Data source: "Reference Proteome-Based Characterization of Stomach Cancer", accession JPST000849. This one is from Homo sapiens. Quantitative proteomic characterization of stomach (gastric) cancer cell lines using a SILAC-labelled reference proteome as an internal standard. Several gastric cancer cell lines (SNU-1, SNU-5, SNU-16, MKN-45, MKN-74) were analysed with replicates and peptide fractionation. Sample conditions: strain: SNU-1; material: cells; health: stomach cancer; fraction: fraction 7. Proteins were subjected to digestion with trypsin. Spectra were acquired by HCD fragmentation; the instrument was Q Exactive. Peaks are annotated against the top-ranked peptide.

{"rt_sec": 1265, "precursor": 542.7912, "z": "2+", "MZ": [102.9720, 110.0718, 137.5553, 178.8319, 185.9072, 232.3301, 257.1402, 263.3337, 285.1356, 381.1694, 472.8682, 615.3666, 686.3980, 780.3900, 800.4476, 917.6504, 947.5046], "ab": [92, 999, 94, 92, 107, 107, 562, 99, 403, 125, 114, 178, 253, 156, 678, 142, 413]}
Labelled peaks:
* 615.37 = y5
* 686.40 = y6 +A
* 800.45 = y7 +N
* 947.50 = y8 +F
* 285.14 = b2 +HF
* 381.17 = b3-H2O
* 257.14 = a2
* 110.07 = imm H
Peptide call: HFNAPSHIR(+6)
Posterior probability: 0.99
Next best: none in contention
PTMs: a heavy SILAC label on R9 | Elemental formula: C42[13C]6H71N17O12 | Explained intensity: 78% | Bond coverage: 4 of 8 | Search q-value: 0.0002 | Residues whose order the peaks leave open: P5-R9